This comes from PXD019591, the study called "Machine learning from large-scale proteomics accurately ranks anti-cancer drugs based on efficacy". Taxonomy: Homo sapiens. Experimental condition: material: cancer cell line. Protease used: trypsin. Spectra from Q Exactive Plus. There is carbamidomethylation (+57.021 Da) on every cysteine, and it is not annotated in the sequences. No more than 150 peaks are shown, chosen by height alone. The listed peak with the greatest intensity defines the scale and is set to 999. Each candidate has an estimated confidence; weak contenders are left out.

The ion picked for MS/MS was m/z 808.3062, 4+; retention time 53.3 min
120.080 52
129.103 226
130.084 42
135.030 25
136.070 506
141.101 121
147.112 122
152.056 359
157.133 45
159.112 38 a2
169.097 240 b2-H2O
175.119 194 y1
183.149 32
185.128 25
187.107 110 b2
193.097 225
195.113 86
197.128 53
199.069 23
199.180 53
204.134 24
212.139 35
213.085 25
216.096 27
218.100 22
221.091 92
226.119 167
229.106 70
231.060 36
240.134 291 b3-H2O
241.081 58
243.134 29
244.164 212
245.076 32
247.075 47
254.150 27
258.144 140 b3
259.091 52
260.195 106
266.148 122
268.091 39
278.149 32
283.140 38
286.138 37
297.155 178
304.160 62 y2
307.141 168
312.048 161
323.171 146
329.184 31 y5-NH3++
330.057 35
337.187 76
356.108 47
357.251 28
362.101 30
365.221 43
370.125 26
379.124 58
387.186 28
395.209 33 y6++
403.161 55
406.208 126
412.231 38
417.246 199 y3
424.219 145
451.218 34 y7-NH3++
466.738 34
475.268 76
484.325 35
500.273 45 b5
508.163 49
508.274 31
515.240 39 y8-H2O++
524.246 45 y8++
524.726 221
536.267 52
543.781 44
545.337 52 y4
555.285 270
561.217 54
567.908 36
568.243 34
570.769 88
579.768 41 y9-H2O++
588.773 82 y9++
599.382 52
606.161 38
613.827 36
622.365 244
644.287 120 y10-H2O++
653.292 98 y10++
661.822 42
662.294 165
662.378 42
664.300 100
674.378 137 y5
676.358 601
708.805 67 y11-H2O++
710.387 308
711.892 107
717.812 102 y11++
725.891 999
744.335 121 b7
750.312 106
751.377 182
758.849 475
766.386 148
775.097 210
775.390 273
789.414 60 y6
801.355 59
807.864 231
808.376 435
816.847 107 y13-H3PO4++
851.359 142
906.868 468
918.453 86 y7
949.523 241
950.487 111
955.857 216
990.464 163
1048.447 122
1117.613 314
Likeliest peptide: VSALEEDMDDVES[Phospho]S[Phospho]EEEEEEDEKLER [99%]
Modified residues: phosphorylation on S13 and phosphorylation on S14
Calculated monoisotopic mass: 3229.1942 Da
Error: +0.5 ppm
Protein: Pre-mRNA-splicing factor 38A (PRPF38A, Q8NAV1)
Taxon: Homo sapiens